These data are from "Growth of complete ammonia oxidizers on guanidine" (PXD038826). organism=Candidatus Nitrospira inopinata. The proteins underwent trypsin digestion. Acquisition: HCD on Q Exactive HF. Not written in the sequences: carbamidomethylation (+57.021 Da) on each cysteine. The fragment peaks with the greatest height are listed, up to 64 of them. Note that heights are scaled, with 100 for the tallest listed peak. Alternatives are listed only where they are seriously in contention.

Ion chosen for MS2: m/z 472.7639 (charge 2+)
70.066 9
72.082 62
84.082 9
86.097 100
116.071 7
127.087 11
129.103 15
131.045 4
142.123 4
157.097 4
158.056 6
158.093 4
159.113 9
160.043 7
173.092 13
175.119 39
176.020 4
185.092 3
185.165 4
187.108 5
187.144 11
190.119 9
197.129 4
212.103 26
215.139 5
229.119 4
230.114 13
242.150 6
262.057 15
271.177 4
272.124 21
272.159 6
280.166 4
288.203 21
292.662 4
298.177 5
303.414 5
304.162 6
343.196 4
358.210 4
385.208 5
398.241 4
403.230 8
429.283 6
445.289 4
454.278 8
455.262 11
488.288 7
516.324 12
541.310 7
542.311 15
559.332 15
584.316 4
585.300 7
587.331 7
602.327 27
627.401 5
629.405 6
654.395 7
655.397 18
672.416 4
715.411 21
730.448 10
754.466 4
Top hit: (carb)-SVLQAVER
How sure: high, 90%
Modified residues: carbamylation on the N-terminus | Mass error: +4.8 ppm | Matched intensity: 48% | Backbone bonds with an ion: 6 of 7 | Organism: Candidatus Nitrospira
Labelled peaks:
imm. V 72.082
imm. L/I 86.097
b1 131.045
y1-NH3 158.093
y1 175.119
b2-H2O 212.103
internal VE 229.119
b2 230.114
internal LQ 242.150
y5-H2O++ 292.662
y2 304.162
b3 343.196
y6++ 358.210
y3 403.230
y5-H2O 584.316
y5-NH3 585.300
y5 602.327
y6 715.411